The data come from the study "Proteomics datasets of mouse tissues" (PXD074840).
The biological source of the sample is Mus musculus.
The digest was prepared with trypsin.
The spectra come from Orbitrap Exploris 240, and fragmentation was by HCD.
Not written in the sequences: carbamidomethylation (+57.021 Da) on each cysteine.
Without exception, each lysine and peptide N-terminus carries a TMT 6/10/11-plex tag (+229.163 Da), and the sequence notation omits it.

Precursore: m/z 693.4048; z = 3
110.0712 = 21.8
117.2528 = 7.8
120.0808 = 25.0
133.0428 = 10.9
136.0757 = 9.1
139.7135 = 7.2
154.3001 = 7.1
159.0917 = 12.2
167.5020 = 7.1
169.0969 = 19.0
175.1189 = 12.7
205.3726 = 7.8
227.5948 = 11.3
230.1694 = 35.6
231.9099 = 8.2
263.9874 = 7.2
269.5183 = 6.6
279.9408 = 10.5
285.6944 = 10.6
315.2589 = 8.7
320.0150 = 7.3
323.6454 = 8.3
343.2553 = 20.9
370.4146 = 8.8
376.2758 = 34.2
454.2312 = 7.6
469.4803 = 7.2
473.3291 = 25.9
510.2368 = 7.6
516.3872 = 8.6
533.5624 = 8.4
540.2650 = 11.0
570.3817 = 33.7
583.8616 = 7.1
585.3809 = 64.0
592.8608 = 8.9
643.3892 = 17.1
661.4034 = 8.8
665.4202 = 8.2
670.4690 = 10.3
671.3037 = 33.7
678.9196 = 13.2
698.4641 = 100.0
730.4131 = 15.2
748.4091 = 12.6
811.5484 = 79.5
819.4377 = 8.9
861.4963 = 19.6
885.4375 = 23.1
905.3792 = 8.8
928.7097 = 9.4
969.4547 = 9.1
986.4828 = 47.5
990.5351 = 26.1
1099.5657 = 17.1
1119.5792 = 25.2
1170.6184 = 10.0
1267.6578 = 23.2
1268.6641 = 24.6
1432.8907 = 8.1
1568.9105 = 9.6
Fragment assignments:
175.1189: y1 +R
540.2650: y4 +NHN
671.3037: y5 +M
885.4375: y7 +TL
986.4828: y8 +T
1099.5657: y9 +L
1267.6578: y11 +PA
343.2553: b1 +I
585.3809: b3 +LE
698.4641: b4 +L
811.5484: b5 +L
969.4547: y8-NH3
315.2589: a1
670.4690: a4
169.0969: int. PA
110.0712: immonium H
230.1694: intact tag
1268.6641: y11 isotope
Sequences that fit:
1. ILELLPALTTLMNHNR: 99%
Mods: only the fixed ones
Precursor mass error: +0.2 ppm
Bonds covered: 10 of 15
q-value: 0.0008
From protein: Fibrillin-1 (Fbn1, Q61554)
Residues: 2779-2794
Species: Mus musculus
Observed mass: 2077.193 Da
Order not fixed by the main ion series: L2-E3, P6-A7, T10-L11, N13-N15